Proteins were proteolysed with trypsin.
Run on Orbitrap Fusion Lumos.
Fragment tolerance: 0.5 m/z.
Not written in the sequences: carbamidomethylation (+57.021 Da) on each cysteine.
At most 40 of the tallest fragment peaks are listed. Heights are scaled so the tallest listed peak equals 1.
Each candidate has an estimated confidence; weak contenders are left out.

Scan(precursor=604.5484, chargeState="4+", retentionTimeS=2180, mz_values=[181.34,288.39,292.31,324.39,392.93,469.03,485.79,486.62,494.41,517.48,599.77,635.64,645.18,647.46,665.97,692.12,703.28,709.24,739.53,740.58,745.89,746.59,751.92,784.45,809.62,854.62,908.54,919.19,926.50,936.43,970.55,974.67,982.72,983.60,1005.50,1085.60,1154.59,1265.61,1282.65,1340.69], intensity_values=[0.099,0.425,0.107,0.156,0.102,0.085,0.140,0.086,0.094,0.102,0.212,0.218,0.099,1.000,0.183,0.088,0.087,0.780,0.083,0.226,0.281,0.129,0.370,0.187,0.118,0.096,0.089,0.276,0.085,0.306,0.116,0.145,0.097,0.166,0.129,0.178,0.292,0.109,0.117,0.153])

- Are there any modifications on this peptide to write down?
  The answer is no.

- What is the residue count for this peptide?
  The peptide is 19 residues long.

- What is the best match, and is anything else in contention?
  YQETREEPLAIDWHPFDLR [0.99]

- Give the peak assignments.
  288.39 = y2+ | 647.46 = y5+ | 324.39 = y5++ | 784.45 = y6+ | 392.93 = y6++ | 970.55 = y7+ | 485.79 = y7++ | 1085.60 = y8+ | 599.77 = y9++ | 635.64 = y10++ | 692.12 = y11++ | 740.58 = y12++ | 292.31 = b2+ | 936.43 = b7+ | 469.03 = b7++ | 517.48 = b8++ | 1005.50 = a8+ | 665.97 = b11++ or y16+++

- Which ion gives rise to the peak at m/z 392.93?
  The peak at m/z 392.93 is y6++: the last 6 residues (HPFDLR), charge 2+.

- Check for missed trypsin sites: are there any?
  No cut occurred after R5, so the count is 1.